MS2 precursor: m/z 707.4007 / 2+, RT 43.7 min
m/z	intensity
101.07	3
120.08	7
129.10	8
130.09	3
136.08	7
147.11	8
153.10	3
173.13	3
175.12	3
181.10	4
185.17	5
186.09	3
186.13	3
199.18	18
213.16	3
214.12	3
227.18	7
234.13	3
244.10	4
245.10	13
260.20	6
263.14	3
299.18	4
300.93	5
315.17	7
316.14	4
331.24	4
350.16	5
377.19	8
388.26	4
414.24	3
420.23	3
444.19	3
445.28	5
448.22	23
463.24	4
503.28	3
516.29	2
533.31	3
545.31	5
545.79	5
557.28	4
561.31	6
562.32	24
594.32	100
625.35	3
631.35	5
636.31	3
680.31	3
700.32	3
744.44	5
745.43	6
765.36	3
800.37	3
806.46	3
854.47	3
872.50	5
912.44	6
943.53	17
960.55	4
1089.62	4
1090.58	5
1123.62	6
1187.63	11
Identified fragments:
imm. Q	101.07
y1-H2O	129.10
y1-NH3	130.09
y1	147.11
a2	199.18
b2	227.18
int(QD)	244.10
int(PM[Oxidation])	245.10
y2	260.20
int(PM[Oxidation]A)	316.14
y3	388.26
y4	503.28
y9²⁺	545.79
y10-CH4SO²⁺	562.32
y10²⁺	594.32
y5	631.35
y6	744.44
y7	872.50
y8	943.53
y10-CH4SO	1123.62
y10	1187.63
Candidate peptides:
1. IIPM[Oxidation]AQIQDQLK (0.99)
Chemical formula: C62H108N16O19S | Explained intensity: 57% | Cleavages seen: 10 of 11 | Measured neutral mass: 1412.787 Da | Order not shown by the fragments: none

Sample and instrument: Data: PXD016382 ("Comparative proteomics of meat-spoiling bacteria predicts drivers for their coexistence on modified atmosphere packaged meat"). Experimental condition: material: bacterial cells; medium: meat simulation medium; time: exponential growth phase. Proteins were digested with trypsin. The mass spectrometer used was Q Exactive HF-X, with HCD as the fragmentation method.